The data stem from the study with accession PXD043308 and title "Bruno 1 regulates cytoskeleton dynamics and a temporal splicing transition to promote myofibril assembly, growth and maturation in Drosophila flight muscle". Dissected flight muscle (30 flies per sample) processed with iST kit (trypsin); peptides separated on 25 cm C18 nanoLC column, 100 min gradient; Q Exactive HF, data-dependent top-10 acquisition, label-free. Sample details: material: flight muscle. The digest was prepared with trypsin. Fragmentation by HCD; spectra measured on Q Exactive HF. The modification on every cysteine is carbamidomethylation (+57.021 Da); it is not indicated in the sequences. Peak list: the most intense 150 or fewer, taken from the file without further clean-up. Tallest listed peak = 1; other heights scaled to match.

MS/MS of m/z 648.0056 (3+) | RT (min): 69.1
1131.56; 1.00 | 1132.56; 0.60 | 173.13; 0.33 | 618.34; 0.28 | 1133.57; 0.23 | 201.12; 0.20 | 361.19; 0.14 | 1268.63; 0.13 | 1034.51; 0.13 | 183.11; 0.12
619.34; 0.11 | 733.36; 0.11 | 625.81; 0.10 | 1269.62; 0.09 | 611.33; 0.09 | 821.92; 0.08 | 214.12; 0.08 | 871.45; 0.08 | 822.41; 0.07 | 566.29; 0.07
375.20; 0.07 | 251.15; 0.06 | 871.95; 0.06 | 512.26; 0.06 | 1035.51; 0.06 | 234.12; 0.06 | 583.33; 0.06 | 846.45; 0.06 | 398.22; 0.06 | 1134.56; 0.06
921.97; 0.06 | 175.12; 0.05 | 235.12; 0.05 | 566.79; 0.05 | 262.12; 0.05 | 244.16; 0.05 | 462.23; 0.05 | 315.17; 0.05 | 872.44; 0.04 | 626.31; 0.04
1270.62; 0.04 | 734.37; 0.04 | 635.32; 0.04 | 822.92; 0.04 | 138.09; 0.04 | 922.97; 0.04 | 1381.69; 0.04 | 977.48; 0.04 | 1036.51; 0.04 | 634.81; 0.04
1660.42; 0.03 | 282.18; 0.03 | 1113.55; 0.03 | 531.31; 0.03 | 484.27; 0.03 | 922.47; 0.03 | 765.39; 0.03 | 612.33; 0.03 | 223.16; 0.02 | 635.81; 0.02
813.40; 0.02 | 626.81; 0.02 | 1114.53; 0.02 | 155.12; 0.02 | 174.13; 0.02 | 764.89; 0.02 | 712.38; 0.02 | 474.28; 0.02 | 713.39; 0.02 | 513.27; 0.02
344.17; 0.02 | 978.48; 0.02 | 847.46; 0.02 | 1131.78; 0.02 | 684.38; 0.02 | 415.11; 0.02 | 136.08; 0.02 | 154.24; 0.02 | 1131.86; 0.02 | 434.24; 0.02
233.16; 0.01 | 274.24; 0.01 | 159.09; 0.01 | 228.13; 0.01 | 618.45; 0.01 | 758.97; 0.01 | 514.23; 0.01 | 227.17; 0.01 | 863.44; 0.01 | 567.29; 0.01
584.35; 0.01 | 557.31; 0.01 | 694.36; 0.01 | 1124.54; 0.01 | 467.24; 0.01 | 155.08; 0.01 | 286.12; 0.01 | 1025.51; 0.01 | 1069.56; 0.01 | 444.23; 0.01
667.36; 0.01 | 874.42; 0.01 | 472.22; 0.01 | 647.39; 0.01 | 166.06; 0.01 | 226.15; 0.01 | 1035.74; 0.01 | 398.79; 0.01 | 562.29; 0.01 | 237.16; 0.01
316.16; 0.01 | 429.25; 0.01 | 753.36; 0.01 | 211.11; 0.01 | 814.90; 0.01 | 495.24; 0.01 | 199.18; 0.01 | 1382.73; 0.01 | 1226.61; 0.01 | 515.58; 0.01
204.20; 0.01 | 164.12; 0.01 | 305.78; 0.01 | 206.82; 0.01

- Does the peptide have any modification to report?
  No modification to report.

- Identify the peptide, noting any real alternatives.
  VTVNFLHPGMIDSGIWR, probability 99%

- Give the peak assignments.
  155.08 -> int. PG; 159.09 -> imm(W); 173.13 -> a2; 174.13 -> a2 isotope; 175.12 -> y1; 183.11 -> b2-H2O; 201.12 -> b2; 214.12 -> int. VN; 223.16 -> int. LH-CO; 234.12 -> int. NF-CO; 235.12 -> int. HP; 251.15 -> int. LH; 262.12 -> int. NF; 282.18 -> b3-H2O; 286.12 -> int. PGM; 315.17 -> int. TVN; 344.17 -> y2-NH3; 361.19 -> int. VNF; 375.20 -> int. NFL; 398.22 -> int. FLH; 444.23 -> int. SGIW; 462.23 -> int. TVNF; 474.28 -> y3; 512.26 -> int. NFLH; 513.27 -> int. NFLH isotope; 514.23 -> int. PGMID; 531.31 -> y4; 566.29 -> y10++; 566.79 -> y10++ isotope; 567.29 -> y10++ 2nd isotope; 618.34 -> y5; 619.34 -> y5 isotope; 625.81 -> y11-H2O++; 626.31 -> y11-H2O++ isotope; 626.81 -> y11-H2O++ 2nd isotope; 634.81 -> y11++; 635.32 -> y11++ isotope; 635.81 -> y11++ 2nd isotope; 733.36 -> y6; 734.37 -> y6 isotope; 764.89 -> y13++; 765.39 -> y13++ isotope; 813.40 -> y14-NH3++; 821.92 -> y14++; 822.41 -> y14++ isotope; 822.92 -> y14++ 2nd isotope; 846.45 -> y7; 847.46 -> y7 isotope; 871.45 -> y15++; 871.95 -> y15++ isotope; 872.44 -> y15++ 2nd isotope; 921.97 -> y16++; 922.47 -> y16++ isotope; 922.97 -> y16++ 2nd isotope; 977.48 -> y8; 978.48 -> y8 isotope; 1034.51 -> y9; 1035.51 -> y9 isotope; 1036.51 -> y9 2nd isotope; 1113.55 -> y10-H2O; 1114.53 -> y10-NH3; 1131.56 -> y10; 1132.56 -> y10 isotope; 1133.57 -> y10 2nd isotope; 1134.56 -> y10 3rd isotope; 1268.63 -> y11; 1269.62 -> y11 isotope; 1270.62 -> y11 2nd isotope; 1381.69 -> y12

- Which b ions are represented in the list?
  b2.

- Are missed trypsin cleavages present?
  None present.